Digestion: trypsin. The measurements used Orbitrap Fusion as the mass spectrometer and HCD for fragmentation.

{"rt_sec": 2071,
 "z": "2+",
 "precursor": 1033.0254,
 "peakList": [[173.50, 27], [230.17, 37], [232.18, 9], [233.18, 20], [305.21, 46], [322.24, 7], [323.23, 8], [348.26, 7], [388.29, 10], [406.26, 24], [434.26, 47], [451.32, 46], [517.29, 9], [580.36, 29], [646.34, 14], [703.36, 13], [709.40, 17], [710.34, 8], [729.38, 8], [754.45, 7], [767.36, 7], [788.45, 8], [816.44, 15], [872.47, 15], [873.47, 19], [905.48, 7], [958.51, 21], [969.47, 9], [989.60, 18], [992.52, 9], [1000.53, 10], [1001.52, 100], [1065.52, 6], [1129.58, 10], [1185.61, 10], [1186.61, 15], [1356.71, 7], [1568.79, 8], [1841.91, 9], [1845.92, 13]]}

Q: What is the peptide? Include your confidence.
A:
  [+304.2071]-EM[+15.9949]EGLGQQYEEK[+304.2071] 0.99

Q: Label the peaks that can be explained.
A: 305.21 = intact tag, 406.26 = a1, 434.26 = b1, 451.32 = y1, 517.29 = b2-CH4SO, 580.36 = y2, 646.34 = b3-CH4SO, 703.36 = b4-CH4SO, 709.40 = y3, 710.34 = b3, 767.36 = b4, 816.44 = b5-CH4SO, 872.47 = y4, 873.47 = b6-CH4SO, 1000.53 = y5, 1001.52 = b7-CH4SO, 1065.52 = b7, 1129.58 = b8-CH4SO, 1185.61 = y7